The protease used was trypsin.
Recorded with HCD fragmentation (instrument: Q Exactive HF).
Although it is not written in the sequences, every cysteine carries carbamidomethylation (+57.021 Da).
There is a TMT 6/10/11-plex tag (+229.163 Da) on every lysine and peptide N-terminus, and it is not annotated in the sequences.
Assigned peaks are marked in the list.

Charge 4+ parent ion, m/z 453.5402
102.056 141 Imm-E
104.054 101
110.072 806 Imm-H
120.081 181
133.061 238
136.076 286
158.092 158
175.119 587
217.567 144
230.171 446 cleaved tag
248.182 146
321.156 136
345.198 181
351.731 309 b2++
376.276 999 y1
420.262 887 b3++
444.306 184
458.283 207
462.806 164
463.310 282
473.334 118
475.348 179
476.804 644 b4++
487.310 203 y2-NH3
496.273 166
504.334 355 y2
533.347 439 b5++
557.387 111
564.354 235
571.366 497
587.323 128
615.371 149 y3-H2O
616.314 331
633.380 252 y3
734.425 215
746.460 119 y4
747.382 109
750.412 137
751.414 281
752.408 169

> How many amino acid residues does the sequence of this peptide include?
9 residues.

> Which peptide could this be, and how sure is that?
KDHLLLEQK (99%)

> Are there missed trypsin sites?
Number missed: 1, directly after K1.

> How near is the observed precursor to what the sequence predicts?
By calculation the m/z is 453.5394, which means an error of +1.8 ppm.